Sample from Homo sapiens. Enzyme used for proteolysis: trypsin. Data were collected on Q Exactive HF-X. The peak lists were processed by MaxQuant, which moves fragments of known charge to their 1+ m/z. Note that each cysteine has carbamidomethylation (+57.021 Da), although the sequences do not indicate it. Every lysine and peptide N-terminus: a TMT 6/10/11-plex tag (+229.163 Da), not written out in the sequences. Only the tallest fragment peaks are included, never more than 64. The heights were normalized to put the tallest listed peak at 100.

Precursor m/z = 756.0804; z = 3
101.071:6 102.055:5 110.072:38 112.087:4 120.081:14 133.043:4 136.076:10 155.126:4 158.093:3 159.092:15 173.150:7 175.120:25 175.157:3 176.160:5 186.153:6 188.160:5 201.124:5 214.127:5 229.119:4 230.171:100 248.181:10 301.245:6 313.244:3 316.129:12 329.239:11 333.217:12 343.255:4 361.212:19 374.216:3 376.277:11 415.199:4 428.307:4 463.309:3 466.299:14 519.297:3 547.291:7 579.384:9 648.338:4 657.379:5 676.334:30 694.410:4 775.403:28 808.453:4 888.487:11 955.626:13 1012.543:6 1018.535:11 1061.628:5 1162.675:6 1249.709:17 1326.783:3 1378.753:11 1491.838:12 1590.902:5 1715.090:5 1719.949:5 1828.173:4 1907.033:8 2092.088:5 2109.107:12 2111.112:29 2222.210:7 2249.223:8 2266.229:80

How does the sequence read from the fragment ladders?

Since the precursor at m/z 756.0804 has charge 3+, its neutral mass is 2265.219 Da.

Reading the y ions from the C-terminus, with water plus a proton (19.018) as the start:
y1 175.120: +156.102 = R
y3 374.216: +199.096 = possibly A + Q (order not shown)
y? 1061.628: +687.412 = a gap that this step does not resolve
y? 1162.675: +101.047 = T
y? 1249.709: +87.034 = S
y? 1378.753: +129.044 = E
y? 1491.838: +113.085 = L/I
y? 1590.902: +99.064 = V
y? 1719.949: +129.047 = E
Spacing between the final y ion and MH+: 546.28 = possibly M + W, after taking off the terminal +229.16 (order not shown)

b ions: N-terminus first, starting mass one proton (1.007):
b1 361.212: +360.205 = M with the terminal +229.16
b2 547.291: +186.079 = W
b3 676.334: +129.043 = E
b4 775.403: +99.069 = V
b5 888.487: +113.084 = L/I

So far the sequence reads MWEVLEST<687.412><199.096>R, with masses in place of the unread parts. L stands for leucine or isoleucine, which have the same mass.

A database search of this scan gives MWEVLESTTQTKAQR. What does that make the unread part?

- TQTK[TMT6plex]: calculated 687.412, observed 687.412
- AQ: calculated 199.096, observed 199.096
Total: 2265.219 Da calculated, 2265.219 Da from the precursor.

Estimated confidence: 99%
Assigned peaks: 101.071 imm(Q), 102.055 imm(E), 112.087 imm(R-NH3), 158.093 y1-NH3, 159.092 imm(W), 175.120 y1, 230.171 whole tag, 333.217 a1, 361.212 b1, 374.216 y3, 415.199 internal WEV, 519.297 a2, 547.291 b2, 648.338 a3, 676.334 b3, 775.403 b4, 888.487 b5, 1061.628 y7, 1162.675 y8, 1249.709 y9, 1378.753 y10, 1491.838 y11, 1590.902 y12, 1719.949 y13, 2266.229 p